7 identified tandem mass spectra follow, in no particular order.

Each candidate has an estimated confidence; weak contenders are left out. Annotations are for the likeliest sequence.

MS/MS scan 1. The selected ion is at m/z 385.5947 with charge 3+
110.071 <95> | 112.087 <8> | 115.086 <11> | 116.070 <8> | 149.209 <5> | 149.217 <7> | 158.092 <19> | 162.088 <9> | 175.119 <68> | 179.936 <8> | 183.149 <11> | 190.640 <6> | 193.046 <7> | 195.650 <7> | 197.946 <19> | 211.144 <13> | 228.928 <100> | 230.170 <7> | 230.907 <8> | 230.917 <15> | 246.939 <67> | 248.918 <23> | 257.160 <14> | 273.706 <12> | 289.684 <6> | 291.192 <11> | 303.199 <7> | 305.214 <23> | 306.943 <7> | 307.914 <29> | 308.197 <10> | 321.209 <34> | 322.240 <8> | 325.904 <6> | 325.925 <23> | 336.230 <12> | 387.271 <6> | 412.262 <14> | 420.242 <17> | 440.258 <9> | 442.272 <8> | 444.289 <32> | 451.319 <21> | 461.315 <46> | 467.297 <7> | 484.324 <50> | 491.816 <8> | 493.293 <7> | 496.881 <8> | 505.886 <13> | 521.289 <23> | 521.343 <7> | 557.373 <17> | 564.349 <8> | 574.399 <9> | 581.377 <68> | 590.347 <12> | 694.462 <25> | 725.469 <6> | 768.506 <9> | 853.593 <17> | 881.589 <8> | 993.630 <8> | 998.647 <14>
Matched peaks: y(1) 175.119 | y(3) 387.271 | y(4) 484.324 | y(5) 581.377 | y(5)(2+) 291.192 | y(6) 694.462 | b(1) 461.315 | b(2) 574.399 | b(3)(2+) 336.230 | b(4) 768.506 | b(5) 881.589 | y(1)-NH3 158.092 | y(2)-NH3 257.160 | y(4)-NH3 467.297 | y(5)-NH3 564.349 | b(2)-NH3 557.373 | a(5) 853.593 | internal-LPP 308.197 | Imm-R-NH3 112.087 | cleaved tag 305.214
Putative peptide: [TMTpro]-RLPPIVR
Probability: 99%
Close rivals: none
Modifications: a TMTpro tag on the N-terminus
Theoretical neutral mass: 1153.7620 Da
Precursor error: +0.2 ppm
Share of listed intensity explained: 36%
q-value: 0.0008
Order not fixed by the main ion series: none

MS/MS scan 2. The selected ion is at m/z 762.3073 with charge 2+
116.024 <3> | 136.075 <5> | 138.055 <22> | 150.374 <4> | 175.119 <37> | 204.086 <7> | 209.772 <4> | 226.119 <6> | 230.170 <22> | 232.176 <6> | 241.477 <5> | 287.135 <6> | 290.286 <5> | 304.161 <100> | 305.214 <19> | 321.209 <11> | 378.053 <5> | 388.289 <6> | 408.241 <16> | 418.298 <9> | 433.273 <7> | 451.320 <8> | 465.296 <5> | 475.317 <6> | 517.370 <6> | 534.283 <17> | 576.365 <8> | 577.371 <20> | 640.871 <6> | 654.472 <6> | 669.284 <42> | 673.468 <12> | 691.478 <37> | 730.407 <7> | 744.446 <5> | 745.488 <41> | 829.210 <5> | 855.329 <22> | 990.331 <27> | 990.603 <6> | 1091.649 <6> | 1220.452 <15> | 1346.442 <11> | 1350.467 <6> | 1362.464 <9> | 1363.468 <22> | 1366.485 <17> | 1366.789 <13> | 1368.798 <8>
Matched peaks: y(1) 175.119 | y(2) 304.161 | y(5) 669.284 | y(8) 990.331 | b(2) 534.283 | b(5) 855.329 | b(8) 1220.452 | y(2)-NH3 287.135 | Imm-Y 136.075 | cleaved tag 305.214
Putative peptide: [+304.2071]-NDC[+45.9877]GDYSDER
Probability: 90%
Close rivals: none

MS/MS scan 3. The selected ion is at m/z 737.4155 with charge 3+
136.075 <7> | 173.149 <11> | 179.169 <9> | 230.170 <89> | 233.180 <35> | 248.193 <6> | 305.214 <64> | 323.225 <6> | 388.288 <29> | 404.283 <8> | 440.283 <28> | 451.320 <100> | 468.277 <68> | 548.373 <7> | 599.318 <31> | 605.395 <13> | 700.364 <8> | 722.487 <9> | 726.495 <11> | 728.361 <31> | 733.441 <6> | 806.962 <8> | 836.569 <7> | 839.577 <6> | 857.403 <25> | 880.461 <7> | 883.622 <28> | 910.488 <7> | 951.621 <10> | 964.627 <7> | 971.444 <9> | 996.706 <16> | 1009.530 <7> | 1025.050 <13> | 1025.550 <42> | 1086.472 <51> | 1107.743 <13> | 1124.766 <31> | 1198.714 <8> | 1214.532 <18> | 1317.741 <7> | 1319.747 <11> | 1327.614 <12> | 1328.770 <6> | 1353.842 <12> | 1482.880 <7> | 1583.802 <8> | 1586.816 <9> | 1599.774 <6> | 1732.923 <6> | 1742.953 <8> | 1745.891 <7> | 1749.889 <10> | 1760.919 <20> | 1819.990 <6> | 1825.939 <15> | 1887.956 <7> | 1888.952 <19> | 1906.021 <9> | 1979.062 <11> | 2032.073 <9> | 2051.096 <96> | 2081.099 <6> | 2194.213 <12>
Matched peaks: y(1) 451.320 | y(2) 883.622 | y(3) 996.706 | y(4) 1124.766 | y(6) 1353.842 | y(7) 1482.880 | y(9) 1742.953 | b(1) 468.277 | b(2) 599.318 | b(3) 728.361 | b(4) 857.403 | b(5) 971.444 | b(6) 1086.472 | b(7) 1214.532 | b(8) 1327.614 | b(9)(2+) 880.461 | y(4)-NH3 1107.743 | a(1) 440.283 | a(3) 700.364 | Imm-Y 136.075 | cleaved tag 305.214
Putative peptide: [TMTpro]-YMEENDQLK[TMTpro]K[TMTpro]
Probability: 99%
Close rivals: none
Modifications: a TMTpro tag on the N-terminus, a TMTpro tag on K9 and a TMTpro tag on K10
Theoretical neutral mass: 2209.2234 Da
Precursor error: +0.6 ppm
Share of listed intensity explained: 47%
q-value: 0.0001
Order not fixed by the main ion series: none

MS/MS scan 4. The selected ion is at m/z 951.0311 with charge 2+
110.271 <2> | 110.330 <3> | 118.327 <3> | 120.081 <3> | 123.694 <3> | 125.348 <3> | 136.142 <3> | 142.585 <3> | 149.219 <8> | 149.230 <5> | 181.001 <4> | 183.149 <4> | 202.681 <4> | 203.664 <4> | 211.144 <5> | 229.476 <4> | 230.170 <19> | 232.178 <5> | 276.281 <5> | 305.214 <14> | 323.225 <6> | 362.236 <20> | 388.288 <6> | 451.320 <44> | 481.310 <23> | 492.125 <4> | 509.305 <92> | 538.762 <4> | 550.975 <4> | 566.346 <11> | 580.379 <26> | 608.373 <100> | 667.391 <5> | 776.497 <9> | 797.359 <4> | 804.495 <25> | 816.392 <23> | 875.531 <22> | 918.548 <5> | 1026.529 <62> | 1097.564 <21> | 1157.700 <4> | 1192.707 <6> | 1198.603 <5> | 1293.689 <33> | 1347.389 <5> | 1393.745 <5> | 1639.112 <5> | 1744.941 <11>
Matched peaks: y(1) 451.320 | y(2) 566.346 | y(3) 667.391 | y(4) 816.392 | y(6) 1026.529 | y(7) 1097.564 | y(9) 1293.689 | b(1) 362.236 | b(2) 509.305 | b(3) 608.373 | b(5) 804.495 | b(6) 875.531 | a(2) 481.310 | a(3) 580.379 | a(5) 776.497 | internal-PI-CO 183.149 | internal-PI 211.144 | Imm-F 120.081 | cleaved tag 305.214
Putative peptide: [+304.2071]-GFVPVAPIC[+45.9877]TDK[+304.2071]
Probability: 90%
Close rivals: none

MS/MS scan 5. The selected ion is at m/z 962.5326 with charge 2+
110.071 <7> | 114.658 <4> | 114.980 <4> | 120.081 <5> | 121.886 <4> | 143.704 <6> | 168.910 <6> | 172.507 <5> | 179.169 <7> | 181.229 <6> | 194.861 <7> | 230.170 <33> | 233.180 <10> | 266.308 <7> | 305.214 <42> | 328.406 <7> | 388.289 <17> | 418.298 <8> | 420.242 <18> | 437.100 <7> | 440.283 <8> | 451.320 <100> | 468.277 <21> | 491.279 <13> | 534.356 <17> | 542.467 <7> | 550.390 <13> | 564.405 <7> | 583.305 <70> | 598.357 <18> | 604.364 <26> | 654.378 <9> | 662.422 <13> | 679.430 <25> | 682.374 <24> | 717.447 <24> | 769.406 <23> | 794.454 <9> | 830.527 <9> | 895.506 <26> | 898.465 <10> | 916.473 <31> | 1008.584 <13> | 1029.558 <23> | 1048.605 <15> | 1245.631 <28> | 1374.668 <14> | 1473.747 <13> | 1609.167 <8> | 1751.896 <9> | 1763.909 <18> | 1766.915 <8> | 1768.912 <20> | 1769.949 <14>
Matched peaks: y(1) 451.320 | y(2) 550.390 | y(3) 679.430 | y(4) 794.454 | y(5) 895.506 | y(6) 1008.584 | b(1) 468.277 | b(2) 583.305 | b(3) 682.374 | b(4) 769.406 | b(5) 916.473 | b(6) 1029.558 | b(8) 1245.631 | b(9) 1374.668 | b(10) 1473.747 | b(5)-H2O 898.465 | a(1) 440.283 | a(3) 654.378 | Imm-F 120.081 | cleaved tag 305.214
Putative peptide: [TMTpro]-YDVSFITDEVK[TMTpro]
Probability: 99%
Close rivals: none
Modifications: a TMTpro tag on the N-terminus and a TMTpro tag on K11
Theoretical neutral mass: 1923.0486 Da
Precursor error: +1.0 ppm
Share of listed intensity explained: 57%
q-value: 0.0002
Order not fixed by the main ion series: none

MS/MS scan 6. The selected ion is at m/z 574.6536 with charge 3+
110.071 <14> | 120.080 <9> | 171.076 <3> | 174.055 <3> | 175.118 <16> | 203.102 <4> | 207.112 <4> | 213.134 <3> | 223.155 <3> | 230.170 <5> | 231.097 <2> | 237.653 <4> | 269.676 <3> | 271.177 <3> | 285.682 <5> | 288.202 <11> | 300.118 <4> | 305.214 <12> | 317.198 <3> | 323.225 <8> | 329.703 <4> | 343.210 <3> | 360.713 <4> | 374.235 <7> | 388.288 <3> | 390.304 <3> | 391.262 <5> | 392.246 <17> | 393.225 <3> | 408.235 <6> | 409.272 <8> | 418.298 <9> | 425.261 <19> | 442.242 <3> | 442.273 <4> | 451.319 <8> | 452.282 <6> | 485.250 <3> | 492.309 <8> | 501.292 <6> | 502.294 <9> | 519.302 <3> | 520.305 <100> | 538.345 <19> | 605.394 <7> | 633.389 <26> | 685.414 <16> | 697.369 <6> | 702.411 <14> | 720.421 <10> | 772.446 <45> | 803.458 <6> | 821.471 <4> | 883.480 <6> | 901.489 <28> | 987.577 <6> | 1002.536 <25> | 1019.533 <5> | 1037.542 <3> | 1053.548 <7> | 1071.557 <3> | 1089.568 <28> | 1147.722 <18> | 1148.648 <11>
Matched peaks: y(1) 175.118 | y(2) 288.202 | y(3) 425.261 | y(3)(2+) 213.134 | y(4) 538.345 | y(4)(2+) 269.676 | y(5) 685.414 | y(5)(2+) 343.210 | y(6) 772.446 | y(7) 901.489 | y(8) 1002.536 | y(9) 1089.568 | b(1) 392.246 | b(2) 520.305 | b(3) 633.389 | b(4) 720.421 | b(5) 821.471 | b(7) 1037.542 | y(2)-NH3 271.177 | y(3)-NH3 408.235 | y(7)-H2O 883.480 | y(7)-H2O(2+) 442.242 | y(9)-H2O 1071.557 | b(2)-H2O 502.294 | b(4)-H2O 702.411 | b(5)-H2O 803.458 | b(7)-H2O 1019.533 | a(2) 492.309 | a(3) 605.394 | internal-TE-CO 203.102 | internal-TE 231.097 | internal-SFLH 485.250 | Imm-H 110.071 | Imm-F 120.080 | cleaved tag 305.214
Putative peptide: [TMTpro]-SQISTESFLHLR
Probability: 99%
Close rivals: none
Modifications: a TMTpro tag on the N-terminus
Theoretical neutral mass: 1720.9433 Da
Precursor error: -2.5 ppm
Share of listed intensity explained: 75%
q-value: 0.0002
Order not fixed by the main ion series: none

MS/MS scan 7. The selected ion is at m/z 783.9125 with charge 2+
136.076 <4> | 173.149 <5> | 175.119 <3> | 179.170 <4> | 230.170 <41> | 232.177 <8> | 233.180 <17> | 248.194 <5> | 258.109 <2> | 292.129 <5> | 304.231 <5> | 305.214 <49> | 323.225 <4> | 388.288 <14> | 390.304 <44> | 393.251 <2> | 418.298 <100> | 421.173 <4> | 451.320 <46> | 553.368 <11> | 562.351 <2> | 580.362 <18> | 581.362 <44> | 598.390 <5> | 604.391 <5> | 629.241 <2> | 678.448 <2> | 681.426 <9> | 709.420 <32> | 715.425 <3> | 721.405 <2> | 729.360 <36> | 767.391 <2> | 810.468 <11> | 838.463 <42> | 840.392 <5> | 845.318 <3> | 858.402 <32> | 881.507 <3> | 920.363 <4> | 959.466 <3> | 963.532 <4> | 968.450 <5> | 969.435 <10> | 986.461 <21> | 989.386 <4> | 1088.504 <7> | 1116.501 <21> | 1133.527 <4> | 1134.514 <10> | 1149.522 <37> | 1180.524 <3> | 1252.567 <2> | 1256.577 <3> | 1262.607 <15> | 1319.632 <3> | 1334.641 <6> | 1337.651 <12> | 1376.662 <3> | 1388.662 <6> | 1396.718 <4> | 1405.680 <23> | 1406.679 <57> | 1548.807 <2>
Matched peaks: y(1) 451.320 | y(2) 580.362 | y(3) 729.360 | y(4) 858.402 | y(5) 986.461 | y(6) 1149.522 | b(1) 418.298 | b(2) 581.362 | b(3) 709.420 | b(4) 838.463 | b(6) 1116.501 | y(2)-H2O 562.351 | y(4)-H2O 840.392 | y(5)-H2O 968.450 | a(1) 390.304 | a(2) 553.368 | a(3) 681.426 | a(4) 810.468 | a(6) 1088.504 | internal-QE 258.109 | internal-YQ 292.129 | internal-YQE 421.173 | Imm-Y 136.076 | cleaved tag 305.214
Putative peptide: [+304.2071]-LYQEC[+45.9877]EK[+304.2071]
Probability: 90%
Close rivals: none

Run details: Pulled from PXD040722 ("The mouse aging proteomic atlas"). Organism(s): Mus musculus. Digestion of the proteins employed trypsin. Spectra were acquired on Orbitrap Fusion Lumos.